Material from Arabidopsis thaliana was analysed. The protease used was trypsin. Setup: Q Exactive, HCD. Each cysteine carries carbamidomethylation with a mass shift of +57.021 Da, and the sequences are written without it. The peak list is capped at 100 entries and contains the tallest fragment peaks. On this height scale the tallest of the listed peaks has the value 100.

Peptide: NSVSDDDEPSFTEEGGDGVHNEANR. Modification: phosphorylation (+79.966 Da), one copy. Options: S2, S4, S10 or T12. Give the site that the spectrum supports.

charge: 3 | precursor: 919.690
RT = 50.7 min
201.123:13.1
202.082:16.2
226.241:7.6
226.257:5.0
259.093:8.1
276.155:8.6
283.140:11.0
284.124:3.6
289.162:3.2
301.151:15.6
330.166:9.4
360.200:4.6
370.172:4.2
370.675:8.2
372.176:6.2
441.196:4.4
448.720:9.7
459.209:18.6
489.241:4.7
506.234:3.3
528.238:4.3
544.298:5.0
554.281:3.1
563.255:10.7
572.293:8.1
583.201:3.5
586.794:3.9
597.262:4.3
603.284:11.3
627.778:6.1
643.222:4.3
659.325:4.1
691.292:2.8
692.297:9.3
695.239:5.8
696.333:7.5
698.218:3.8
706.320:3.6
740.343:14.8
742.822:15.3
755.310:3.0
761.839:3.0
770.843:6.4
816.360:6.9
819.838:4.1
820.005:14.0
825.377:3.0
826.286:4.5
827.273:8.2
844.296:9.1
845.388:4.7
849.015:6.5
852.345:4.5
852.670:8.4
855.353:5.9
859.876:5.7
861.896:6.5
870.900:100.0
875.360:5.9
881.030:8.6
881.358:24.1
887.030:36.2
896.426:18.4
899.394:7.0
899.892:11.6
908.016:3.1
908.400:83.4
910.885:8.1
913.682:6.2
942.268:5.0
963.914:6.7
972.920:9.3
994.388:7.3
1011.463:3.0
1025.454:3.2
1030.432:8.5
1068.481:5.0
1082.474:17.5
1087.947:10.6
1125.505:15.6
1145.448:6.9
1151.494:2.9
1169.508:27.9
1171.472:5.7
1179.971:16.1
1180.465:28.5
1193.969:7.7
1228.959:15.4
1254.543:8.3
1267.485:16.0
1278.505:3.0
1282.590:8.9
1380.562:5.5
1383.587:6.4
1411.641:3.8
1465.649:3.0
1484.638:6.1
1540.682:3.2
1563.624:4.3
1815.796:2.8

Site = S4; peptide = NSVS(+79.97)DDDEPSFTEEGGDGVHNEANR. There is a fit between b2 at 202.082, b3 at 301.151 and y22^2 at 1228.959 and S4, and none between b2 at 202.082, b3 at 301.151 and y22^2 at 1228.959 and S2. Localization to S4 is in line with y17^2 at 908.400, y18^2 at 972.920 and y20^2 at 1087.947; localization to S10 is not. Checked against y14^2 at 742.822, y17^2 at 908.400 and y20^2 at 1087.947: S4 fits, no fit for T12.

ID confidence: 0.99
What each peak is: 202.082 b2 | 259.093 int EE | 283.140 b3-18 | 284.124 b3-17 | 289.162 y2 | 301.151 b3 | 360.200 y3 | 370.172 b4-98 | 370.675 y6^2 | 448.720 y8^2 | 489.241 y4 | 506.234 y9^2 | 563.255 y11^2 | 603.284 y5 | 627.778 y12^2 | 691.292 int PSFTEE | 692.297 y13^2 | 740.343 y6 | 742.822 y14^2 | 816.360 y15^2 | 844.296 b8-98 | 852.670 y23^3 | 859.876 y16^2 | 887.030 precursor-98^3 | 896.426 y8 | 899.394 y17-18^2 | 899.892 y17-17^2 | 908.400 y17^2 | 913.682 precursor-18^3 | 942.268 b8 | 963.914 y18-18^2 | 972.920 y18^2 | 1011.463 y9 | 1030.432 y19^2 | 1068.481 y10 | 1087.947 y20^2 | 1125.505 y11 | 1179.971 y22-98^2 | 1180.465 y22-98^2 M+1 | 1228.959 y22^2 | 1254.543 y12 | 1278.505 y23^2 | 1383.587 y13 | 1484.638 y14 | 1815.796 y17